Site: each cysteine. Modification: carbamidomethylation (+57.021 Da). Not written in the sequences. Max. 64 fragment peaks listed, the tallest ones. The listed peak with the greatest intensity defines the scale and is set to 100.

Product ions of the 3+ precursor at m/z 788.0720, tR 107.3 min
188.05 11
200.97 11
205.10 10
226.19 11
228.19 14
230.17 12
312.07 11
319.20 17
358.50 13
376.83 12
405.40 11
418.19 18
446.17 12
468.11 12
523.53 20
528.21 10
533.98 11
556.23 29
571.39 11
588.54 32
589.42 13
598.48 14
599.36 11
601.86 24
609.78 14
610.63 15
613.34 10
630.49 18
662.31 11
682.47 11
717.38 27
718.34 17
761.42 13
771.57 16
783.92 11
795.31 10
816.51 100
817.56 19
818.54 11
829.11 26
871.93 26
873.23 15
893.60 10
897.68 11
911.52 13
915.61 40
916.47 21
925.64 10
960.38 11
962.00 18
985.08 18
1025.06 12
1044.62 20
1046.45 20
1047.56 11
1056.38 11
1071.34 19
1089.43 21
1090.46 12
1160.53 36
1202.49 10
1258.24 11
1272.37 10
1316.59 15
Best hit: GM(+15.99)SLEQVQAEINMVVEGIVATK, 0.99
Elemental formula: C100H172N26O35S2
Precursor error: +0.9 ppm
Intensity explained: 45%
Interpreted peaks: [(205.10, "b2"), (230.17, "y2-H2O"), (319.20, "y3"), (418.19, "y4"), (588.54, "y6"), (589.42, "y6 isotope"), (601.86, "b11++"), (662.31, "b6"), (717.38, "y7"), (718.34, "y7 isotope"), (761.42, "b7"), (816.51, "y8"), (817.56, "y8 isotope"), (915.61, "y9"), (960.38, "b9"), (1046.45, "y10"), (1047.56, "y10 isotope"), (1089.43, "b10"), (1090.46, "b10 isotope"), (1160.53, "y11"), (1202.49, "b11"), (1316.59, "b12")]

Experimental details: Sample origin: Filifactor alocis. The protease here was trypsin. Setup: Orbitrap Fusion, HCD. Fragment masses are of low resolution, good to about 0.5 m/z.